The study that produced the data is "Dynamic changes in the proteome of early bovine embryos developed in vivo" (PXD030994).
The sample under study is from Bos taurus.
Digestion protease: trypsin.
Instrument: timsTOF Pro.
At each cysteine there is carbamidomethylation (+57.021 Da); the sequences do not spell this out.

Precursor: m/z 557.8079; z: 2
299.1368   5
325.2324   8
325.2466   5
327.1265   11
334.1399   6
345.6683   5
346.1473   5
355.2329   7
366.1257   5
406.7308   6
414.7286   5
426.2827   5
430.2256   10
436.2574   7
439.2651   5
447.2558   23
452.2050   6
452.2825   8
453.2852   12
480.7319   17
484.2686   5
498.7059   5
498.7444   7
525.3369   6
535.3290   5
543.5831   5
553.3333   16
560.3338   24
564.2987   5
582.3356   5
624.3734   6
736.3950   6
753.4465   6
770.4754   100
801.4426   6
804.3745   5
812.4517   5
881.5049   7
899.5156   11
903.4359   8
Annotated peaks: 447.2558 -> y4, 560.3338 -> y5 +I, 770.4754 -> y7 +PL, 899.5156 -> y8 +E, 430.2256 -> y4-17, 753.4465 -> y7-17, 881.5049 -> y8-18, 327.1265 -> b3-18, 355.2329 -> internal LIQ, 553.3333 -> internal PLIQT, 624.3734 -> internal PLIQTA
Peptide call: NTEPLIQTAK, probability 0.90
Modifications: none; Elemental formula: C48H83N13O17; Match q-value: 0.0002; Taxon: Bos taurus; Residues the ladder does not order: N1-T2, P4-L5, Q7-K10